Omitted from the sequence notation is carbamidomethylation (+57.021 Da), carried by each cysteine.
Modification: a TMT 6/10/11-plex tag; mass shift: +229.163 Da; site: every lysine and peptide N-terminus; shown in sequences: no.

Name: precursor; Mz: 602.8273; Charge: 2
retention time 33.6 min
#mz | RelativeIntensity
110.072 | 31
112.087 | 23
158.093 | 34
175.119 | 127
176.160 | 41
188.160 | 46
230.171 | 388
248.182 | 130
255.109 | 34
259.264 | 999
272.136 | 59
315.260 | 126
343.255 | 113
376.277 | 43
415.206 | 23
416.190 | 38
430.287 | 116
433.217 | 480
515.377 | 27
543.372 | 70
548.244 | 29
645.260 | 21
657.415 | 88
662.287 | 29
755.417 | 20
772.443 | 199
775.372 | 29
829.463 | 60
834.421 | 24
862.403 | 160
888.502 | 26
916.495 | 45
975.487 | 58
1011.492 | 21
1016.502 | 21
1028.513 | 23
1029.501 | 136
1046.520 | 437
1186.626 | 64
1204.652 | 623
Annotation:
  175.119 y(1)
  433.217 y(4)
  548.244 y(5)
  662.287 y(6)
  775.372 y(7)
  862.403 y(8)
  343.255 b(1)
  430.287 b(2)
  543.372 b(3)
  657.415 b(4)
  772.443 b(5)
  829.463 b(6)
  916.495 b(7)
  158.093 y(1)-NH3
  272.136 y(2)-NH3
  415.206 y(4)-H2O
  416.190 y(4)-NH3
  645.260 y(6)-NH3
  755.417 b(5)-NH3
  315.260 a(1)
  515.377 a(3)
  888.502 a(7)
  1204.652 precursor
  112.087 imm. R-NH3
  230.171 intact tag
Assignment: ISLNDGSNR, 99%
PTMs: only the fixed ones
Calculated monoisotopic mass: 1203.6411 Da
Precursor mass error: -0.8 ppm
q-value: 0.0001
Protein: Sporulation protein YpeB (ypeB, P38490)
Protein positions: 292-300
Protein's organism: Bacillus subtilis
Observed mass: 1203.640 Da

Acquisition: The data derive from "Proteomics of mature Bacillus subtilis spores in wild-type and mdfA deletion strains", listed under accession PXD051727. The origin of the sample is Bacillus subtilis PY79. Sample details: strain: PY79; material: mature spores; extract: high pH reversed-phase peptide fraction; fraction: 6. For digestion, trypsin was used. Note that the instrument was Orbitrap Fusion.